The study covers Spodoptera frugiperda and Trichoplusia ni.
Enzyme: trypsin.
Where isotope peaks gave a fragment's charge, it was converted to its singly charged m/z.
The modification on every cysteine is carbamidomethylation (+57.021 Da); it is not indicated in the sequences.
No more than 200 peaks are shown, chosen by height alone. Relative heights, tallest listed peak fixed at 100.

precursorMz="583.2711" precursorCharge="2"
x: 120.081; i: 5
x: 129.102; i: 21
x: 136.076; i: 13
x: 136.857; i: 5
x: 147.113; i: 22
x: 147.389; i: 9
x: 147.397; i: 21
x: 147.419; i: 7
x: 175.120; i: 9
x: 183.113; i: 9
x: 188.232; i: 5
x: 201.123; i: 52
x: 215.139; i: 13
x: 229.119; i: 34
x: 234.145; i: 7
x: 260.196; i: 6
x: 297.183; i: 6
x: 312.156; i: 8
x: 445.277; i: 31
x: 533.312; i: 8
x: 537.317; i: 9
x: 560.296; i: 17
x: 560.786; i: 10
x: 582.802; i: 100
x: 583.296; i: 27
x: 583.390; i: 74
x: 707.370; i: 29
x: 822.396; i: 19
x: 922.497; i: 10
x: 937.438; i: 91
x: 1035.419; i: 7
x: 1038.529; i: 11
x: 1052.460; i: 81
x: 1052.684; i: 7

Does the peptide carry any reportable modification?
No modification to report.

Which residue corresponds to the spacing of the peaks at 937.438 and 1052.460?
That is a gap of 115.022, so it matches aspartate (D) (residue mass 115.027).

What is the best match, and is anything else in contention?
LDDDFDGQLK - secure

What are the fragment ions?
120.081 (imm. F) | 129.102 (y1-H2O) | 147.113 (y1) | 201.123 (a2) | 229.119 (b2) | 260.196 (y2) | 445.277 (y4) | 560.296 (y5) | 707.370 (y6) | 822.396 (y7) | 937.438 (y8) | 1035.419 (y9-NH3) | 1052.460 (y9)